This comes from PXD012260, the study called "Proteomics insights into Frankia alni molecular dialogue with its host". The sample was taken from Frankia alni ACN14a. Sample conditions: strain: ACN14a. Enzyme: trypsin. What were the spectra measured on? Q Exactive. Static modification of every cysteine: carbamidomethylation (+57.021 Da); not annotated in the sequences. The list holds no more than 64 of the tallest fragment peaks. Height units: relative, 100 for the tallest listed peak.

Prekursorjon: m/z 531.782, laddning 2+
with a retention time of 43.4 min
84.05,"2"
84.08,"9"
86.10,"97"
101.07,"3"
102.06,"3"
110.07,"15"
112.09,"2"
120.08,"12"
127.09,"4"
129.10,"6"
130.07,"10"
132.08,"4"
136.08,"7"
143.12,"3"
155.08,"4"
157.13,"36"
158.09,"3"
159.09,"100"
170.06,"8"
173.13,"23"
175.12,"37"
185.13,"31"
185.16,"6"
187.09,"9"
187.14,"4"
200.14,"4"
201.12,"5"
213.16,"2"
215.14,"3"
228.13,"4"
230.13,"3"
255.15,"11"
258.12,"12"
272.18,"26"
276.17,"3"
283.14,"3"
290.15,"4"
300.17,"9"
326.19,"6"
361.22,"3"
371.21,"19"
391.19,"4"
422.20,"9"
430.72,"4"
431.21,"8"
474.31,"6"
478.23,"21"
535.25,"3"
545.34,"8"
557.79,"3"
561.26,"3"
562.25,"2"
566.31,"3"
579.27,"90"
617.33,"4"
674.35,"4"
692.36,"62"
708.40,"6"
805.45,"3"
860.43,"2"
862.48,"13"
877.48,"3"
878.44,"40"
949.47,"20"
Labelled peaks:
immonium L/I: 86.10
immonium R-NH3: 112.09
a2: 157.13
y1-NH3: 158.09
immonium W: 159.09
y1: 175.12
b2: 185.13
internal LT-CO: 187.14
internal LT: 215.14
internal AW-CO: 230.13
internal AW: 258.12
internal WL-CO: 272.18
y2: 290.15
internal WL: 300.17
b3: 371.21
y3: 391.19
y7-H2O²⁺: 430.72
y7-NH3²⁺: 431.21
y4: 478.23
y5-H2O: 561.26
y5-NH3: 562.25
y5: 579.27
y6-H2O: 674.35
y6: 692.36
y7-H2O: 860.43
y7: 878.44
y8: 949.47
ID: IAWLTSTDR
How sure: 0.99
Modifications: none
Monoisotopic mass: 1061.5506 Da
Cleavages seen: 8 of 8
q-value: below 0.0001
Protein: Uncharacterized protein (FRAAL6644, Q0RBB9)
Order taken from the database: none